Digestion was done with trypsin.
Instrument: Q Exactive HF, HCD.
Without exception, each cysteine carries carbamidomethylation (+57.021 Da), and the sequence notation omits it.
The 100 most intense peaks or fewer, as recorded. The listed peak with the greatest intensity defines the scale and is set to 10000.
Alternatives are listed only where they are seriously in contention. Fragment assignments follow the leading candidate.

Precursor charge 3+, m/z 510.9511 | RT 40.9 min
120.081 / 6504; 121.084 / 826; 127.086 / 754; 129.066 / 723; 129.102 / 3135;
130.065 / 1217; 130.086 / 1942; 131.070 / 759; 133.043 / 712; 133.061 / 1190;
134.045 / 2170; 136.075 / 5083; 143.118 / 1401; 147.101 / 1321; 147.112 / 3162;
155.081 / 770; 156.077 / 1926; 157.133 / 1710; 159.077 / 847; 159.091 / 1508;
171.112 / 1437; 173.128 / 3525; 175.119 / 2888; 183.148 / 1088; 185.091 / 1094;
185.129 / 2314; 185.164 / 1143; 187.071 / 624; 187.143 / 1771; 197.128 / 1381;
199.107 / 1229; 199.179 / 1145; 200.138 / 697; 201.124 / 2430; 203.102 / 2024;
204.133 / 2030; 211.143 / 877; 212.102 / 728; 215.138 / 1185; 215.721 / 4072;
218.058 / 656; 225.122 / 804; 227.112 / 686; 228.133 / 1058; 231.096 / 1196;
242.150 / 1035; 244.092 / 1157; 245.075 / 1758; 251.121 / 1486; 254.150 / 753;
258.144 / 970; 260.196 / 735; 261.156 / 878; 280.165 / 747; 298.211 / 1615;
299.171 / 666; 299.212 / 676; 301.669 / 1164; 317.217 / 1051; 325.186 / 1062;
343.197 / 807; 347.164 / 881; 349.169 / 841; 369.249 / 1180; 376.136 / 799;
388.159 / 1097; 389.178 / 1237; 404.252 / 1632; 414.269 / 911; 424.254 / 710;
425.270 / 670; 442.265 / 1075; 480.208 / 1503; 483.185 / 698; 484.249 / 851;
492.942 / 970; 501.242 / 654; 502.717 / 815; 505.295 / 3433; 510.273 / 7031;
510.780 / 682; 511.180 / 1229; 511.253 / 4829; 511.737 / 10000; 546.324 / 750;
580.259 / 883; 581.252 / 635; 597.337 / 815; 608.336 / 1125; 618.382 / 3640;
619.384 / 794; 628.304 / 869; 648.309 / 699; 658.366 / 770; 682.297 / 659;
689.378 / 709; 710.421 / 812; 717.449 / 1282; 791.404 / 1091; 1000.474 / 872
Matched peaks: y1-H2O (129.102) | y1-NH3 (130.086) | a2 (143.118) | y1 (147.112) | b2 (171.112) | y2 (204.133) | b3-H2O (254.150) | y3 (317.217) | b4-H2O (325.186) | b4 (343.197) | y4 (404.252) | a5 (414.269) | b5-H2O (424.254) | b5 (442.265) | y5 (505.295) | y6 (618.382) | y6 iso1 (619.384) | y7 (717.449)
Best hit: LGTAVQDEVITSLGK - near certain, 99%
Mods: none | Elemental formula: C66H115N17O24 | Error: +0.9 ppm | Bond coverage: 10 of 14 | Measured neutral mass: 1529.831 Da | Residues whose order the peaks leave open: L1-G2, T3-A4, Q6-E8